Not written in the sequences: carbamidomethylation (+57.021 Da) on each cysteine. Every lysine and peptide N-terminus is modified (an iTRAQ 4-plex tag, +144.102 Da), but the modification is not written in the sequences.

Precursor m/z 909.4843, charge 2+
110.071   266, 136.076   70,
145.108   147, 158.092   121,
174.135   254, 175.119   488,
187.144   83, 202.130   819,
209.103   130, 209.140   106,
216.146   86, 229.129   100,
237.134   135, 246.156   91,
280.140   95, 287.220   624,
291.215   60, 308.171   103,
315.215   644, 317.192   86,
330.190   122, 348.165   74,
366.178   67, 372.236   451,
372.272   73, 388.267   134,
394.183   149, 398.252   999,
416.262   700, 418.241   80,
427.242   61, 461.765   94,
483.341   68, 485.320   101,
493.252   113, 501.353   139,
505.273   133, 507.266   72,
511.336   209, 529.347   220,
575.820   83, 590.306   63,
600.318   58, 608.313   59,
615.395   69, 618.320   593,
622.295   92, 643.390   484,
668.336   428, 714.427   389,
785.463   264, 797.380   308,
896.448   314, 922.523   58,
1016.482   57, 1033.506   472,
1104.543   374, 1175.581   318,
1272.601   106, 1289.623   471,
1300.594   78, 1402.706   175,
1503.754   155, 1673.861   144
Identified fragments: 175.119: y1; 246.156: y2; 317.192: y3; 418.241: y4; 505.273: y5; 668.336: y6; 797.380: y7; 896.448: y8; 1033.506: y9; 1104.543: y10; 1175.581: y11; 1289.623: y12; 1402.706: y13; 1503.754: y14; 202.130: b1; 315.215: b2; 416.262: b3; 529.347: b4; 643.390: b5; 714.427: b6; 785.463: b7; 922.523: b8; 461.765: b8²⁺; 575.820: b10²⁺; 158.092: y1-NH3; 229.129: y2-NH3; 1016.482: y9-NH3; 1272.601: y12-NH3; 398.252: b3-H2O; 511.336: b4-H2O; 174.135: a1; 287.220: a2; 388.267: a3; 501.353: a4; 615.395: a5; 209.103: internal AH; 209.140: internal HV-CO; 237.134: internal HV; 280.140: internal AAH; 308.171: internal AHV; 348.165: internal HVE-H2O; 366.178: internal HVE; 394.183: internal NAAH; 110.071: H immonium; 136.076: Y immonium; 145.108: intact tag
Shortlist:
* GITINAAHVEYSTAAR, probability 0.99
PTMs: only the fixed ones
Backbone bonds with an ion: 15 of 15
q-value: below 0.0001
Protein's organism: Mus musculus
Residues whose order the peaks leave open: none

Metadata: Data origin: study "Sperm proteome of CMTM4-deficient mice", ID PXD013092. Biological source: Mus musculus. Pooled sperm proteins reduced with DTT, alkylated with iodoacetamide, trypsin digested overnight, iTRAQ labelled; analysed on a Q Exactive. Sample details: material: sperm; itraq mix: Cmtm4 knockout and wild type. Proteolysis was carried out with trypsin. Measured on Q Exactive.